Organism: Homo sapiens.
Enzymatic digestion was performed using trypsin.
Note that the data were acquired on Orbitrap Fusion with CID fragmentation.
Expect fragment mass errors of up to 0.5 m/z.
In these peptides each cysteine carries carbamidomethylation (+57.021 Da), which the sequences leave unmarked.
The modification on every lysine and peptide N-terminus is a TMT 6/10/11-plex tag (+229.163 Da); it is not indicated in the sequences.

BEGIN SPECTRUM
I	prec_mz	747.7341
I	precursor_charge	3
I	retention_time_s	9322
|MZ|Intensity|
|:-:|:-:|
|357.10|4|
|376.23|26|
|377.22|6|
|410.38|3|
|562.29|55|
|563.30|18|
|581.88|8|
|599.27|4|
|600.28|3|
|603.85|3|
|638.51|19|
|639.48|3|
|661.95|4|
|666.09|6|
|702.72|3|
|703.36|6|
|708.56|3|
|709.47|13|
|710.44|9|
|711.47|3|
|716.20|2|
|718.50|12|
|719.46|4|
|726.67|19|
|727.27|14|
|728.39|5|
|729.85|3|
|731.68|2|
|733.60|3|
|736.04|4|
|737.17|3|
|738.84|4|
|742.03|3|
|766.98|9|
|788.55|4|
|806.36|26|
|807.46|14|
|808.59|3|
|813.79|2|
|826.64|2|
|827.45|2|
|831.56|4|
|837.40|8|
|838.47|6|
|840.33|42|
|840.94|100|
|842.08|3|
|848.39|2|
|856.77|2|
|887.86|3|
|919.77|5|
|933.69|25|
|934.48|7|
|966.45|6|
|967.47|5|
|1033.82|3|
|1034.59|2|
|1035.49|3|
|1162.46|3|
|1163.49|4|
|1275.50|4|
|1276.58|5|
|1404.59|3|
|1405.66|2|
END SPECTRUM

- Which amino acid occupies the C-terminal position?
  K (lysine).

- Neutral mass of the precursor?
  2240.180 Da, calculated as (m/z − 1.00728) × 3.

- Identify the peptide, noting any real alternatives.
  VQEGYPMQIEQFWK
P(correct): 0.99

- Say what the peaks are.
  376.23: y1
377.22: y1 13C
562.29: y2
563.30: y2 13C
581.88: b8(2+)
638.51: b9(2+)
709.47: y3 or y9-H2O(2+)
718.50: y9(2+)
766.98: b11(2+)
806.36: b5
807.46: b5 13C
837.40: y4
840.33: b12(2+)
933.69: b13(2+)
966.45: y5
1162.46: b8
1404.59: b10
1405.66: b10 13C

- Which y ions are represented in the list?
  y1, y2, y4, y5 and y9.